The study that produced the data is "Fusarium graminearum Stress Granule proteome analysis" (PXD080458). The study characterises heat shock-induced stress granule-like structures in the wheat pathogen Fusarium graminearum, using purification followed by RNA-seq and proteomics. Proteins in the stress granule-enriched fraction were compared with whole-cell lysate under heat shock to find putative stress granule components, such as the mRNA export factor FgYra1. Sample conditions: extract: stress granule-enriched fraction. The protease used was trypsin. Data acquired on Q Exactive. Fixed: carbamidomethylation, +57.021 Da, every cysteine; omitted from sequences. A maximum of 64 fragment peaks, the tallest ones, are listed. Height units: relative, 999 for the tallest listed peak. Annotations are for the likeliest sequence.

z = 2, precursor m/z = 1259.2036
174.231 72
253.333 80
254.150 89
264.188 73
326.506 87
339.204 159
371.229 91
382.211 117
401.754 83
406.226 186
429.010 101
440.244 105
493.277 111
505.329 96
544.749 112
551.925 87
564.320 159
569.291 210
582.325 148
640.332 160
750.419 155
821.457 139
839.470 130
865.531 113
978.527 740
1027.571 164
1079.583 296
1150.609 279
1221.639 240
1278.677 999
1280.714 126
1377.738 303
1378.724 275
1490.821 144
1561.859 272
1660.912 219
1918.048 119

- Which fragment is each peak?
  406.226 = y4, 569.291 = y5 +Y, 640.332 = y6 +A, 978.527 = y9 +PQL, 1079.583 = y10 +T, 1150.609 = y11 +A, 1221.639 = y12 +A, 1278.677 = y13 +G, 1377.738 = y14 +V, 1490.821 = y15 +L, 1561.859 = y16 +A, 1660.912 = y17 +V, 1918.048 = y20 +ASV, 1027.571 = b11, 254.150 = b3-18, 582.325 = b6-18, 839.470 = b9-18, 339.204 = int PQL

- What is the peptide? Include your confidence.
  ASIINTASVVALVGAATPQLAYTASK
Estimated confidence: 99%

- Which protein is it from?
  Uncharacterized protein (MDCFG202_LOCUS300992, A0A2H3GTB7, Gibberella zeae), residues 145 to 170 (not unique: other genes encoding it, 1).

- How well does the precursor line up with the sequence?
  We calculate m/z 1259.1998, so the error is +3.0 ppm.

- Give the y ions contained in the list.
  y4, y5, y6, y9, y10, y11, y12, y13, y14, y15, y16, y17 and y20.

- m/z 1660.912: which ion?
  The annotation at m/z 1660.912 is y17, which stands for the last 17 residues (VALVGAATPQLAYTASK), charge 1+.